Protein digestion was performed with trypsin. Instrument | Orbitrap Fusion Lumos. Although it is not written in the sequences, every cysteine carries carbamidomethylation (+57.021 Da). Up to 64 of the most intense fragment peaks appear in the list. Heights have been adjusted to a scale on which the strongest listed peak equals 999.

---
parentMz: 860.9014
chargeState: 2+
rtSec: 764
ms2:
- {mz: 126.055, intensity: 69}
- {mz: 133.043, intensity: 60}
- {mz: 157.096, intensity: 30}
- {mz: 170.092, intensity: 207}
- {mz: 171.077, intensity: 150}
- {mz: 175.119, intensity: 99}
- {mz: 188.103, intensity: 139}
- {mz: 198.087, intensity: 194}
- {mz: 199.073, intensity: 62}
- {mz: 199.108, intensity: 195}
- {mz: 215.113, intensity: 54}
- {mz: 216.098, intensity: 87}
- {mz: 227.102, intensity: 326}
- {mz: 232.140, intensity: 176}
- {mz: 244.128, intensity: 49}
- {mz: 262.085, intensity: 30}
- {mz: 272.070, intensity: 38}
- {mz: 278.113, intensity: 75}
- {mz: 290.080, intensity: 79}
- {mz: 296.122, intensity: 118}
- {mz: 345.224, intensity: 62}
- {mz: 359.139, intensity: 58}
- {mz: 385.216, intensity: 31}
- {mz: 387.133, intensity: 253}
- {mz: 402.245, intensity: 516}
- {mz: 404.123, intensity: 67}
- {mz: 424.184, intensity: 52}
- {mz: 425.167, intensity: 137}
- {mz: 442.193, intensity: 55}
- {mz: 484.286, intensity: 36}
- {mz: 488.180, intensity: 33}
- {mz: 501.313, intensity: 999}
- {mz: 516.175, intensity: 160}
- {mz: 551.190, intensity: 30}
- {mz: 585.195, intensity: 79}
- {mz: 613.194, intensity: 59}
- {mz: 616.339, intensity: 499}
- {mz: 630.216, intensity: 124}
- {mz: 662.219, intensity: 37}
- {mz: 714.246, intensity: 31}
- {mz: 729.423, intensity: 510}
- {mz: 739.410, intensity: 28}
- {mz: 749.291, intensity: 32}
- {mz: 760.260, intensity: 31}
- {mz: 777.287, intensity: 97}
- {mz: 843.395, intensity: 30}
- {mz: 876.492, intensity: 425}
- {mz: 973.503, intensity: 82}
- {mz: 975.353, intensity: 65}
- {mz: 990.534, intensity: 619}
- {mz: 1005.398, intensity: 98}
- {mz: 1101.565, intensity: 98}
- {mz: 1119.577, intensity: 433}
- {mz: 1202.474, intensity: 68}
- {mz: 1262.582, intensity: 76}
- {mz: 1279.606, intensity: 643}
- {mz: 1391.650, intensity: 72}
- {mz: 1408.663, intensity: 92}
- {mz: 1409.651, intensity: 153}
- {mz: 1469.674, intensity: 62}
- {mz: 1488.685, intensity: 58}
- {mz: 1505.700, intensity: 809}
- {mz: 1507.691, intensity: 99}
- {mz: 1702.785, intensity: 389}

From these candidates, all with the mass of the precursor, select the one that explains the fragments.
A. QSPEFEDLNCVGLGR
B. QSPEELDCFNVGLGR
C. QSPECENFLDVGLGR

C, sequence QSPECENFLDVGLGR. Matches among the b and y ions: 10 for A, 10 for B and 14 for C.

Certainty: 99%
Peak identities:
| m/z | ion |
|---|---|
| 133.04 | imm C(cam) |
| 157.10 | int(VG) |
| 175.12 | y1 |
| 188.10 | a2 |
| 198.09 | b2-H2O |
| 199.07 | b2-NH3 |
| 199.11 | int(PE-CO) |
| 215.11 | y2-NH3 |
| 216.10 | b2 |
| 227.10 | int(PE) |
| 232.14 | y2 |
| 262.09 | int(EC-CO) |
| 272.07 | int(EC-H2O) |
| 290.08 | int(EC) |
| 296.12 | b3-NH3 |
| 345.22 | y3 |
| 385.22 | y4-NH3 |
| 387.13 | int(PEC) |
| 402.25 | y4 |
| 404.12 | int(CEN) |
| 424.18 | b4-H2O |
| 425.17 | b4-NH3 |
| 442.19 | b4 |
| 484.29 | y5-NH3 |
| 501.31 | y5 |
| 516.18 | int(PECE) |
| 551.19 | int(CENF) |
| 585.20 | b5-NH3 |
| 616.34 | y6 |
| 630.22 | int(PECEN) |
| 729.42 | y7 |
| 777.29 | int(PECENF) |
| 876.49 | y8 |
| 973.50 | y9-NH3 |
| 975.35 | b8-NH3 |
| 990.53 | y9 |
| 1101.57 | y10-H2O |
| 1119.58 | y10 |
| 1202.47 | b10-H2O |
| 1262.58 | y11-NH3 |
| 1279.61 | y11 |
| 1488.69 | y13-NH3 |
| 1505.70 | y13 |